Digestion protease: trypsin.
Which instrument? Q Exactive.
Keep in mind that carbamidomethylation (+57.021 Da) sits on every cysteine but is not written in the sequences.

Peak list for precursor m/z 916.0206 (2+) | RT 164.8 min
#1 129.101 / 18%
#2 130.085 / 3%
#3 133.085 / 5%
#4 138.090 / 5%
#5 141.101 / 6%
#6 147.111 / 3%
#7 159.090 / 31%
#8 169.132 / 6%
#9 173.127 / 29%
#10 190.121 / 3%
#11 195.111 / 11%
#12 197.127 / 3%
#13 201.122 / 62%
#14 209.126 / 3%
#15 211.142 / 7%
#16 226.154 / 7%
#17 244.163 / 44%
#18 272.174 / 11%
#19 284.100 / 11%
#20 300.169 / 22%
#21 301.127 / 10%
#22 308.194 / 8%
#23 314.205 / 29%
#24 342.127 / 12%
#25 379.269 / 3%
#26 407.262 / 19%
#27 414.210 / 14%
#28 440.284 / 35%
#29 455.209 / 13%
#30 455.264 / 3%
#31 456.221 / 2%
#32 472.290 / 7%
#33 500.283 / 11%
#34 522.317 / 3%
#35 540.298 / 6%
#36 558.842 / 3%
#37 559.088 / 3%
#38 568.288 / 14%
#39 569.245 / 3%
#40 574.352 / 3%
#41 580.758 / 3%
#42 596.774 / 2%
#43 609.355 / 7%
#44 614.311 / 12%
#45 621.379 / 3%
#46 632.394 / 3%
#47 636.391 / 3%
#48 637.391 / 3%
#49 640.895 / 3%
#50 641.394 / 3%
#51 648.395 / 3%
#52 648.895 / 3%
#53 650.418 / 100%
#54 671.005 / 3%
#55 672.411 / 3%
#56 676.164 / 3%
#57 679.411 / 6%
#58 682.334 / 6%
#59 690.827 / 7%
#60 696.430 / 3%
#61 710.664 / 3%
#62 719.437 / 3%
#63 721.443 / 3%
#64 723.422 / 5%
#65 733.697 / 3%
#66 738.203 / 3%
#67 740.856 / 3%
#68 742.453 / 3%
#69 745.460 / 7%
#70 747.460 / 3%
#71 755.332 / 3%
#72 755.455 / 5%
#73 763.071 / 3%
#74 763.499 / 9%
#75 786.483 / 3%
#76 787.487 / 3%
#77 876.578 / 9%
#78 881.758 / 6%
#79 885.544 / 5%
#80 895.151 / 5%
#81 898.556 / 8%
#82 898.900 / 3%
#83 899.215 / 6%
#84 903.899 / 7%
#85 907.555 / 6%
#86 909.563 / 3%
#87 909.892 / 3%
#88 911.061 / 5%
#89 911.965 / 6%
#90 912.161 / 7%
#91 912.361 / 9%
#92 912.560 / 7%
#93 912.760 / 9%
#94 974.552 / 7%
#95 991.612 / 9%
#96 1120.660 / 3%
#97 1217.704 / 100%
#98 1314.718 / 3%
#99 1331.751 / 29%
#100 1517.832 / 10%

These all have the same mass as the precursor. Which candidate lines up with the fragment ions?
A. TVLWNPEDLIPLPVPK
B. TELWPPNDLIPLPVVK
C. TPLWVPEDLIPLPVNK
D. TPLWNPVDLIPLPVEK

A
Count of matched b and y ions: 15 for A, 1 for B, 1 for C and 1 for D.

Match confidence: secure
Fragment ions: 129.101 y1-H2O, 130.085 y1-NH3, 147.111 y1, 159.090 imm W, 169.132 PV-CO internal, 173.127 a2, 197.127 PV internal, 201.122 b2, 211.142 IP internal, 226.154 y2-H2O, 244.163 y2, 272.174 LW-CO internal, 300.169 LW internal, 301.127 WN internal, 308.194 PLP internal, 314.205 b3, 342.127 PED internal, 407.262 PLPV internal, 414.210 LWN internal, 440.284 y4, 455.209 PEDL internal, 472.290 a4, 500.283 b4, 609.355 y11^2, 650.418 y6, 763.499 y7, 876.578 y8, 991.612 y9, 1120.660 y10, 1217.704 y11, 1314.718 y12-NH3, 1331.751 y12, 1517.832 y13